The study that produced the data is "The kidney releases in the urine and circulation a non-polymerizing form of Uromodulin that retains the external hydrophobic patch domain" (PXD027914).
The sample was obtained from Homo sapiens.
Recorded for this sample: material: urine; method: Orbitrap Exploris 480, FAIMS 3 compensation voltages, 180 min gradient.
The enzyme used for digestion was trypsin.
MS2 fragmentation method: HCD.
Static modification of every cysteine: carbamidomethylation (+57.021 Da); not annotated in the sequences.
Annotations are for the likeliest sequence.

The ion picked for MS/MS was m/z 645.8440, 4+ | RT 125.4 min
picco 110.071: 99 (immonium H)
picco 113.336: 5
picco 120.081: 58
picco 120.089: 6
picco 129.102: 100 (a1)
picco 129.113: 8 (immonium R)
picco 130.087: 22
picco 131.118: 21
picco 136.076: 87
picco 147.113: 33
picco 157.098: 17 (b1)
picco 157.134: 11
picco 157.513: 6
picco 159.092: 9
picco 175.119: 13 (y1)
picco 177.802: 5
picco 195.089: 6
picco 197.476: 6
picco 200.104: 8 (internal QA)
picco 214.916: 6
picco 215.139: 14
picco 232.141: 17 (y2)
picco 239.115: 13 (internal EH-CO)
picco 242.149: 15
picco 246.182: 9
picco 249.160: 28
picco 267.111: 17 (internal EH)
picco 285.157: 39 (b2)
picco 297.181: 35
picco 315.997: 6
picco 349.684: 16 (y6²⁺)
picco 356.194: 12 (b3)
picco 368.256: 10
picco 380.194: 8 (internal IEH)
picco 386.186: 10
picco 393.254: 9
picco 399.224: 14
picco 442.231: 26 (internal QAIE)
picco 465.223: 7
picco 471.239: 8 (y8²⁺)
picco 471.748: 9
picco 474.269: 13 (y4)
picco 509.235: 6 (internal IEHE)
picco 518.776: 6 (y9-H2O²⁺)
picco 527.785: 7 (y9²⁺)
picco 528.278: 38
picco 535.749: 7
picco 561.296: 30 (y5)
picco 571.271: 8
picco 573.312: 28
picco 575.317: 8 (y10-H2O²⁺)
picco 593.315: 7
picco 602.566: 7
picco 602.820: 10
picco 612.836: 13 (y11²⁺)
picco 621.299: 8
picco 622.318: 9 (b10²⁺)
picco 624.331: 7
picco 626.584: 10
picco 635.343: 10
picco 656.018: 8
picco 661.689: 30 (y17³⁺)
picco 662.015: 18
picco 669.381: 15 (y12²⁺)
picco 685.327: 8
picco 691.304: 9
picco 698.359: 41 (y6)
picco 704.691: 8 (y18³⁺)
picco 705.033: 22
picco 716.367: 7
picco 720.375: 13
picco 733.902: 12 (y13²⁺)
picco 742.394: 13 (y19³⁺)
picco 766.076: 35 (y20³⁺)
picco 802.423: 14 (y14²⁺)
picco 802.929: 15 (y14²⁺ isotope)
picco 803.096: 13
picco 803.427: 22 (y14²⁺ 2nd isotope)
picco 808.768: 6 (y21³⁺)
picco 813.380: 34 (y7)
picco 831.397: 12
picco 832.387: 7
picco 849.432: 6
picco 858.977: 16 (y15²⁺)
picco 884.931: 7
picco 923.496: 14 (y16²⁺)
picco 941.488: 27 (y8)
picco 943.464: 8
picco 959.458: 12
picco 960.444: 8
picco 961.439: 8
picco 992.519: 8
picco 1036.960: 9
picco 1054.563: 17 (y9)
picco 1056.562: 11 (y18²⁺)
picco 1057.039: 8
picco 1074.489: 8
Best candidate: [+43.0058]-LQAIEHELHELGLLKDHSLEGR (0.85)
Modifications: carbamylation on the N-terminus
Mass error: +0.5 ppm
Intensity explained: 51%
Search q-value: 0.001
Source protein: Glutaminyl-peptide cyclotransferase (QPCT, Q16769)
Taxon: Homo sapiens